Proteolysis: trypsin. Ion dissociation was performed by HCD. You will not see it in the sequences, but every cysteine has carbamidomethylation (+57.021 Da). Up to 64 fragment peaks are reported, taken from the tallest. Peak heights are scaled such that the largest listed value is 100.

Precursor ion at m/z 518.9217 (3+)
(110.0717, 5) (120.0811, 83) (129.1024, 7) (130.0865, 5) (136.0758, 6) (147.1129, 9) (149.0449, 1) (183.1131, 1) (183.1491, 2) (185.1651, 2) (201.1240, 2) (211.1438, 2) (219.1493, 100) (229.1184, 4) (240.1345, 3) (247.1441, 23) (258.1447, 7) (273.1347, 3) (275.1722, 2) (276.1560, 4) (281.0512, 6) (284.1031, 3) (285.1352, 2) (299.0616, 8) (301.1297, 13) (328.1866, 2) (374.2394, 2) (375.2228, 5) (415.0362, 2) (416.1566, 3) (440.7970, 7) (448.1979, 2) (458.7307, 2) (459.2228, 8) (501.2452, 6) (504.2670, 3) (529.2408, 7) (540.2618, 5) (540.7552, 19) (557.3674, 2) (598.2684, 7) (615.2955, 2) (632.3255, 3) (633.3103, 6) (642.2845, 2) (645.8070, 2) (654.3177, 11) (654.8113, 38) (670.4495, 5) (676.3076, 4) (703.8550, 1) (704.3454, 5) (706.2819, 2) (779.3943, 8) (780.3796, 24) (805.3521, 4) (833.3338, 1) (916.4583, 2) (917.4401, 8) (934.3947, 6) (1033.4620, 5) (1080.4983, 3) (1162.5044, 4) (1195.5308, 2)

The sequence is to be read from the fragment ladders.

Precursor neutral mass is 1553.743 Da (m/z 518.9217, charge state 3+).

y series, read from the C-terminus, starting from water plus a proton (19.018):
y1 147.1129: +128.0951 = K
y2 276.1560: +129.0431 = tentatively E
y3 375.2228: +99.0668 = V
y4 504.2670: +129.0442 = E
y5 633.3103: +129.0433 = E
y6 780.3796: +147.0693 = F
y7 917.4401: +137.0605 = H
y8 1080.4983: +163.0582 = Y
y9 1195.5308: +115.0325 = D
What remains between the final y ion and the whole peptide (MH+)? 359.22 = residues not identified by this step

Result: [359.22]DYHFEEV[129.0431]K, incomplete where a mass is shown.

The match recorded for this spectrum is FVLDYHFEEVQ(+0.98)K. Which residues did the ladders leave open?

359.22 = FVL (calculated 359.221)
129.0431 = Q(+0.98) (calculated 129.043)
Whole peptide: calculated 1553.740 Da, measured 1553.743.

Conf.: confident, 99%
Peaks accounted for: 110.0717 imm. H | 120.0811 imm. F | 129.1024 y1-H2O | 130.0865 y1-NH3 | 136.0758 imm. Y | 147.1129 y1 | 201.1240 LD-CO internal | 219.1493 a2 | 229.1184 LD internal | 247.1441 b2 | 258.1447 y2-H2O | 273.1347 YH-CO internal | 276.1560 y2 | 285.1352 HF internal | 301.1297 YH internal | 328.1866 VLD internal | 375.2228 y3 | 416.1566 DYH internal | 448.1979 YHF internal | 459.2228 y7++ | 504.2670 y4 | 529.2408 LDYH internal | 540.7552 y8++ | 598.2684 y9++ | 615.2955 y5-H2O | 633.3103 y5 | 645.8070 y10-H2O++ | 654.8113 y10++ | 704.3454 y11++ | 780.3796 y6 | 917.4401 y7 | 1080.4983 y8 | 1195.5308 y9